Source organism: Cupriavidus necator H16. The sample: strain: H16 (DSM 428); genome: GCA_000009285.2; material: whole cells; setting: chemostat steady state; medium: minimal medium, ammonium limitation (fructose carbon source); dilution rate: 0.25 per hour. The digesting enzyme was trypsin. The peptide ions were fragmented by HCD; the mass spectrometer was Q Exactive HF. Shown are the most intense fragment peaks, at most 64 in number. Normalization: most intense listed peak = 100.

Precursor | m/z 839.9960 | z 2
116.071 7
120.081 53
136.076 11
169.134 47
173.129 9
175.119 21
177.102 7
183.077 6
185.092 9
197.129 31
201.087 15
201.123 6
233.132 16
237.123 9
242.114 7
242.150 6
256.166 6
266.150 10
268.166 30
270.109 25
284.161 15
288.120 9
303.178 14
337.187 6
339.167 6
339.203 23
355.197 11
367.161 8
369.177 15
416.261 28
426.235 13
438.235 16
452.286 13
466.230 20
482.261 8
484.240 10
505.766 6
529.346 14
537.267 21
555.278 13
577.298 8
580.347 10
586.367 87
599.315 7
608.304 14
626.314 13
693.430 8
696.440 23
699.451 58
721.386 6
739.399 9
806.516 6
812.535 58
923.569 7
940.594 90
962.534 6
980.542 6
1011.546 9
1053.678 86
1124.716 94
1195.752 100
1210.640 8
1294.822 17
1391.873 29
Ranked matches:
  EASPVAALQLLGLLQR, 99%
Theoretical neutral mass: 1677.9778 Da
Share of listed intensity explained: 82%
Cleavages seen: 14 of 15
Protein: DUF2760 domain-containing protein (H16_A1625, Q0KB64)
Location: 68-83
Species: Cupriavidus necator
Measured neutral mass: 1677.977 Da
Peak assignments: 169.13 -> internal PV-CO; 175.12 -> y1; 183.08 -> b2-H2O; 185.09 -> internal SP; 197.13 -> internal PV; 201.09 -> b2; 242.15 -> internal LQ; 256.17 -> internal AAL; 266.15 -> internal SPV-H2O; 268.17 -> internal PVA; 270.11 -> b3-H2O; 284.16 -> internal SPV; 288.12 -> b3; 303.18 -> y2; 339.20 -> internal PVAA; 355.20 -> internal ASPV; 367.16 -> b4-H2O; 416.26 -> y3; 452.29 -> internal PVAAL; 466.23 -> b5-H2O; 484.24 -> b5; 529.35 -> y4; 537.27 -> b6-H2O; 555.28 -> b6; 580.35 -> internal PVAALQ; 586.37 -> y5; 608.30 -> b7-H2O; 626.31 -> b7; 696.44 -> y13(2+); 699.45 -> y6; 721.39 -> b8-H2O; 739.40 -> b8; 812.54 -> y7; 923.57 -> y8-NH3; 940.59 -> y8; 962.53 -> b10-H2O; 980.54 -> b10; 1053.68 -> y9; 1124.72 -> y10; 1195.75 -> y11; 1294.82 -> y12; 1391.87 -> y13